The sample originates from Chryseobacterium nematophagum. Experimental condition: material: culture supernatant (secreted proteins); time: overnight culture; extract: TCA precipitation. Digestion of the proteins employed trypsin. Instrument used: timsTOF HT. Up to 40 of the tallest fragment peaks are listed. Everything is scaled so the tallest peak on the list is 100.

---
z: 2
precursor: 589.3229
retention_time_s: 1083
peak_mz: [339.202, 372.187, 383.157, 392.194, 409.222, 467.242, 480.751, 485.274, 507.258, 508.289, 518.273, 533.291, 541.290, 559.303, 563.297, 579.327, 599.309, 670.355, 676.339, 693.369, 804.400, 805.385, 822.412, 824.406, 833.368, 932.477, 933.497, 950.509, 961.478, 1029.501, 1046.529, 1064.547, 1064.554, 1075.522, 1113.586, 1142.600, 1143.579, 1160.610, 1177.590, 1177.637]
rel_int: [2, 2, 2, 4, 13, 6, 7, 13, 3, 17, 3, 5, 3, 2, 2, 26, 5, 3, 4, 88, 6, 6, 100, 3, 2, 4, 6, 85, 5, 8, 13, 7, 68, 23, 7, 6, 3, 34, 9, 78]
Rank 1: INKENAVYAR
Conf.: 0.99
Formula: C51H84N16O16
Error: +5.2 ppm
Intensity explained: 70%
Bond coverage: 8 of 9
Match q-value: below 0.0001
Measured neutral mass: 1176.631 Da
Residues the ladder does not order: A9-R10
Peak assignments:
y7: 822.412
y6: 693.369
y8: 950.509
p: 1177.637
y5: 579.327
y4: 508.289
y3: 409.222
b4: 485.274
y9-H2O: 1046.529
y9: 1064.547
y7-NH3: 805.385
y8-NH3++: 467.242
y7-H2O: 804.400
b5: 599.309
b8: 932.477
y3-NH3: 392.194
y6-NH3: 676.339
b6: 670.355
int(NKE): 372.187
b3-NH3: 339.202